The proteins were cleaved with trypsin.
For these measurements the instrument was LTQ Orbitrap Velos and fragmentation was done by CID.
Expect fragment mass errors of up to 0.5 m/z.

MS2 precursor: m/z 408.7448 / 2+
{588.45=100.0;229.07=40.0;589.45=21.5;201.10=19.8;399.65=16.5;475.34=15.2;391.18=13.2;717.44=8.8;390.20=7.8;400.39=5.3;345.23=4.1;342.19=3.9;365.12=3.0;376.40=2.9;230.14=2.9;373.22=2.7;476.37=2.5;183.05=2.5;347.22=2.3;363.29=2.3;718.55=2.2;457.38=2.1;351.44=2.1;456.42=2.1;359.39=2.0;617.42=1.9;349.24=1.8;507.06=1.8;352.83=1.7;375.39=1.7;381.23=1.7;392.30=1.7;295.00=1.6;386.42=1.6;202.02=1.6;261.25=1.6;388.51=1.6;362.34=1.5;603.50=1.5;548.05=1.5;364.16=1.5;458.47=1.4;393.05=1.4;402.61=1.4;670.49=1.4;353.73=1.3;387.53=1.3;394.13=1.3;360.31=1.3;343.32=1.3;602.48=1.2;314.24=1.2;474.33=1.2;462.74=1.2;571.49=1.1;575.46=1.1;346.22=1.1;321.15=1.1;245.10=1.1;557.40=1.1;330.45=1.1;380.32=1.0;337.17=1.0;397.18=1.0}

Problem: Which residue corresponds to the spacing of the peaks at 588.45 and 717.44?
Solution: The peaks are 128.99 apart, matching glutamate (E) with residue mass 129.04.

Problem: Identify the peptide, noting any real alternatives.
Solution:
1. VEISQLK 0.98

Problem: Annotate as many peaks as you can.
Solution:
201.10,a2
229.07,b2
342.19,b3
399.65,precursor-H2O 2+
457.38,y4-H2O
475.34,y4
476.37,y4 M+1
588.45,y5
589.45,y5 M+1
717.44,y6
718.55,y6 M+1

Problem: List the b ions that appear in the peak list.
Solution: b2 and b3.

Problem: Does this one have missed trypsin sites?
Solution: Count: 0.

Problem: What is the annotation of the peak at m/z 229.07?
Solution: mz=229.07; ion=b2; description=the first 2 residues (VE), charge 1+